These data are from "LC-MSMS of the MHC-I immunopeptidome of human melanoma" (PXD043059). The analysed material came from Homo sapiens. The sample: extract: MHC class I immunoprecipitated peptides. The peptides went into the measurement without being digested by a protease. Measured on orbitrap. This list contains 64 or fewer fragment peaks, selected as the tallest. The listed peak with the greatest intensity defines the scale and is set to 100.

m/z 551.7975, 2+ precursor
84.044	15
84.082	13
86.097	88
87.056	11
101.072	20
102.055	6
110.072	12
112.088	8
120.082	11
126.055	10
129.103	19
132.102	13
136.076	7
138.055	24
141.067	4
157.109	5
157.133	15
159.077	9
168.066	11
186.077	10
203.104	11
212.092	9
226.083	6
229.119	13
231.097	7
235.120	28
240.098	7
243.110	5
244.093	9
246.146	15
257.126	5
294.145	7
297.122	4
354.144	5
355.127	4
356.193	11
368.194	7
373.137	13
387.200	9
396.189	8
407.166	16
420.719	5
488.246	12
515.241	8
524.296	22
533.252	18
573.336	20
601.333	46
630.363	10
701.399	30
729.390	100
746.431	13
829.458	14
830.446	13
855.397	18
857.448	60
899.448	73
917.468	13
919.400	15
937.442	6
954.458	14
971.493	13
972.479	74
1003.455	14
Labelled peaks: {"84.04": "imm E-H2O", "86.10": "imm L/I", "87.06": "imm N", "101.07": "imm Q", "102.06": "imm E", "112.09": "imm R-NH3", "132.10": "y(1)", "203.10": "a(2)", "229.12": "y(2)-NH3", "231.10": "b(2)", "246.15": "y(2)", "356.19": "b(6)-H2O 2+", "387.20": "b(3)", "420.72": "b(7)-NH3 2+", "488.25": "b(4)", "573.34": "a(5)", "601.33": "b(5)", "701.40": "a(6)", "729.39": "b(6)", "829.46": "a(7)", "857.45": "b(7)", "954.46": "b(8)-NH3", "971.49": "b(8)"}
Candidates, best first:
1) TERTIQQNI: near certain, 99%
PTMs: none
Elemental formula: C45H79N15O17
Theoretical neutral mass: 1101.5778 Da
Share of listed intensity explained: 48%
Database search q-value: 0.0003
Protein: Deubiquitinating protein VCPIP1 (VCPIP1, Q96JH7)
Position in protein: 712-720
Species: Homo sapiens
Neutral mass: 1101.580 Da
Residues the ladder does not order: T1-E2